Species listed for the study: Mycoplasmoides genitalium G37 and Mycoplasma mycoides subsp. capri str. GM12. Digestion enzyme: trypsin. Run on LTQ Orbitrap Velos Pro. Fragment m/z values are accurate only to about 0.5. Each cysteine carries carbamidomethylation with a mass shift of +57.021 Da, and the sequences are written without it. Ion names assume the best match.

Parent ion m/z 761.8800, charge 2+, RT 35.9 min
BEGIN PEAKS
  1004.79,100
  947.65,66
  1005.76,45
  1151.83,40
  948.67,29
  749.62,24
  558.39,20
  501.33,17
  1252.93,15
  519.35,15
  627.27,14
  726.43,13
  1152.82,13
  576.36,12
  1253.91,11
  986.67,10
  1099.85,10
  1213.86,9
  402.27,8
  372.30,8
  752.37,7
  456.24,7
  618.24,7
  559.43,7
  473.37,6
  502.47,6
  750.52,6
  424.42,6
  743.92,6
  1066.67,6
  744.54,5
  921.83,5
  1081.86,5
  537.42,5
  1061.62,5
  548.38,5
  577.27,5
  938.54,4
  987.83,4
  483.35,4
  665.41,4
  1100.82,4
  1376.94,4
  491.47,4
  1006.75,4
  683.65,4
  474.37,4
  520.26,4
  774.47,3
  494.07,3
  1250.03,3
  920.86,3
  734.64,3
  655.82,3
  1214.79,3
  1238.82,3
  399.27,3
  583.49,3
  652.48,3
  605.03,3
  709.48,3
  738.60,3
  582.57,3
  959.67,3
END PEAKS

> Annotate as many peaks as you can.
1004.79: y9
947.65: y8
1005.76: y9 iso1
1151.83: y10
948.67: y8 iso1
749.62: y6
558.39: b7-H2O
501.33: b6-H2O
1252.93: y11
519.35: b6
627.27: y11++
1152.82: y10 iso1
576.36: b7
1253.91: y11 iso1
986.67: b11
1099.85: b12
1213.86: b13
372.30: b5
559.43: b7-H2O iso1
502.47: b6-H2O iso1
750.52: y6 iso1
424.42: y3
1081.86: b12-H2O
537.42: y4
577.27: b7 iso1
1100.82: b12 iso1
1376.94: b14
491.47: a6
520.26: b6 iso1
774.47: b9
1214.79: b13 iso1
652.48: y5

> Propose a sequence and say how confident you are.
#1 GGGVTFGPTPDINYK: confident